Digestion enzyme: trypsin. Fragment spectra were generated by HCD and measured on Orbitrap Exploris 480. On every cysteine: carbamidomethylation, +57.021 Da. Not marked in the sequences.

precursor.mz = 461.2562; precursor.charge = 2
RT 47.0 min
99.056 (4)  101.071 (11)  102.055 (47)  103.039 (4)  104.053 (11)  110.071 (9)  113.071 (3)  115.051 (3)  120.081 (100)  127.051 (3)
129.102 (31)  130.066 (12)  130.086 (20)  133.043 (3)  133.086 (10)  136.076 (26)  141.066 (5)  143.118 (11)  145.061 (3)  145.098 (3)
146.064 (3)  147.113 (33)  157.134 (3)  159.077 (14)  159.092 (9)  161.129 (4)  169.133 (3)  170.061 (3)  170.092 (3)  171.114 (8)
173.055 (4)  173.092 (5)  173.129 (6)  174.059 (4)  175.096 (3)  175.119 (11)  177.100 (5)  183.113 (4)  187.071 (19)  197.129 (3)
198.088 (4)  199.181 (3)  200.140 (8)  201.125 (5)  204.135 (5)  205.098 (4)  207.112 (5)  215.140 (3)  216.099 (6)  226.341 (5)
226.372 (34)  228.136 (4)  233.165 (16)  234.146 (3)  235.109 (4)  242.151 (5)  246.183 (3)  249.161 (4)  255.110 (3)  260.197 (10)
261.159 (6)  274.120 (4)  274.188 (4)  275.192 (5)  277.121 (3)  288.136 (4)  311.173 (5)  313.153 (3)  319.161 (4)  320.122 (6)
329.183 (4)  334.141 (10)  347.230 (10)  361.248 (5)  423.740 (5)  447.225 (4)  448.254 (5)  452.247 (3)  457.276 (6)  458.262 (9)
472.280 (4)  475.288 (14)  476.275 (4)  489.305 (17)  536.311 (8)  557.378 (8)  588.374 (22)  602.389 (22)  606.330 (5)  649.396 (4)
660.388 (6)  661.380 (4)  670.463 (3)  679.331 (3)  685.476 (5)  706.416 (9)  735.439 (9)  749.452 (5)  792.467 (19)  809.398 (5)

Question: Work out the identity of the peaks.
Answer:
- 147.113: y_1
- 361.248: y_3
- 475.288: y_4
- 588.374: y_5
- 735.439: y_6
- 187.071: b_2
- 334.141: b_3
- 447.225: b_4
- 129.102: y_1-H2O
- 130.086: y_1-NH3
- 457.276: y_4-H2O
- 458.262: y_4-NH3
- 159.077: a_2
- 452.247: prec-H2O^2+
- 311.173: internal NLT-H2O
- 329.183: internal NLT
- 120.081: imm(F)

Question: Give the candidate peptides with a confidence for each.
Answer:
1) DAFLNLTK, probability 95%

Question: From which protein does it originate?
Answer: Toll-like receptor 7 (TLR7, Q9NYK1), residues 198 to 205.

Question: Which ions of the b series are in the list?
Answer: b2, b3 and b4.

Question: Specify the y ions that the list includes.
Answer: y1, y3, y4, y5 and y6.